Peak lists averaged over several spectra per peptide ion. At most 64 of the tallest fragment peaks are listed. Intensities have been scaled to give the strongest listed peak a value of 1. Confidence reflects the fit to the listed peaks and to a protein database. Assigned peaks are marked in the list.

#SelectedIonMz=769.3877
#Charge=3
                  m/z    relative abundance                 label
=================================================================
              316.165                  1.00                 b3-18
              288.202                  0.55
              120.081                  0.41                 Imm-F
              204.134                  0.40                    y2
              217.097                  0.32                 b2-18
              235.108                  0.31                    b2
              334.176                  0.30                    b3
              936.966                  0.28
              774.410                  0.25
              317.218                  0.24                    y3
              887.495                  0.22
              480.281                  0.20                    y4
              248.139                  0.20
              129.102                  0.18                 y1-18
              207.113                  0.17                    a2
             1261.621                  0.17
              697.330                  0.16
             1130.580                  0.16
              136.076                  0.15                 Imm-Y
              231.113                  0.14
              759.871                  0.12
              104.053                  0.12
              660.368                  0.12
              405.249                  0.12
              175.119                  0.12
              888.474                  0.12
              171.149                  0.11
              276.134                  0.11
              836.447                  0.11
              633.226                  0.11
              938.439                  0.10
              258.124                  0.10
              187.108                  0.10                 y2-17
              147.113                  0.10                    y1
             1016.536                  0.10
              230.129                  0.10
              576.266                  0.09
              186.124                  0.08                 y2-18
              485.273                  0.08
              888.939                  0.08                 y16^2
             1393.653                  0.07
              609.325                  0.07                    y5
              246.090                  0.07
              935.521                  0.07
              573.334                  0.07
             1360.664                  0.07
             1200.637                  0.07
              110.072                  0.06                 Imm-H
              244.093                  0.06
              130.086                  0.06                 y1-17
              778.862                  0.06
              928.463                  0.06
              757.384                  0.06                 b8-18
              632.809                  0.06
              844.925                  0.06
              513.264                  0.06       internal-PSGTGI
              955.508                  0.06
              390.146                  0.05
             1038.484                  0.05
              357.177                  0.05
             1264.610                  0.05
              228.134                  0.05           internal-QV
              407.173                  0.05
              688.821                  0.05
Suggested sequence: FSVVPSGTGIC[Carbamidomethyl]HQVN[Deamidated]LEYLGK - tentative, 60%; alternatively FSVVPSGTGIC[Carbamidomethyl]HQ[Deamidated]VNLEYLGK - speculative, 30%

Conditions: The biological source of the sample is Escherichia coli. Dissociation method: HCD.